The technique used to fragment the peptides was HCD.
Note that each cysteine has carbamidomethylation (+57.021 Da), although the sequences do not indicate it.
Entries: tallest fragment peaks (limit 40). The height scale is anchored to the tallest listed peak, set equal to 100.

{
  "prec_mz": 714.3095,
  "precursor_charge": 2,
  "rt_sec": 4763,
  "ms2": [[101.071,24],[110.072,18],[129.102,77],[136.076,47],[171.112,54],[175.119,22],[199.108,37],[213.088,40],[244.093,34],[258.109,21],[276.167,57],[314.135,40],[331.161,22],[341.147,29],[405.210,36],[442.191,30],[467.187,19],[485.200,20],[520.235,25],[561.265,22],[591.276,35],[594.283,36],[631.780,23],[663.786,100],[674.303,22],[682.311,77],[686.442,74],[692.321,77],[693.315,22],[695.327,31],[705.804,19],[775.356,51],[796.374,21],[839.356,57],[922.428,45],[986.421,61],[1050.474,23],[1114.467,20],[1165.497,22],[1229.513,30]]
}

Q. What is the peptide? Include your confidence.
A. TPDQFM[+15.9949]TADETR, probability 0.99

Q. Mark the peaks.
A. immonium Q at 101.071; a2 at 171.112; y1 at 175.119; b2 at 199.108; PD internal at 213.088; DQ internal at 244.093; y2 at 276.167; b3 at 314.135; PDQ internal at 341.147; y3 at 405.210; b4 at 442.191; y8-NH3++ at 485.200; y4 at 520.235; y5 at 591.276; y11++ at 663.786; y6-H2O at 674.303; precursor-CH4SO++ at 682.311; y6 at 692.321; precursor-NH3++ at 705.804; y7-CH4SO at 775.356; y7 at 839.356; y8-CH4SO at 922.428; y8 at 986.421; y10 at 1229.513

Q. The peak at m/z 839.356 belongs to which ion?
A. The ion y7 gives the peak at m/z 839.356; it corresponds to the last 7 residues (MTADETR), charge 1+.

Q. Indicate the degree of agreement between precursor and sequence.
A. We calculate m/z 714.3090, so the error is +0.7 ppm.

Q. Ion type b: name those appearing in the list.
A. b2, b3 and b4.

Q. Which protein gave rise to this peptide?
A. CD44 antigen (CD44, P16070), residues 720 to 731.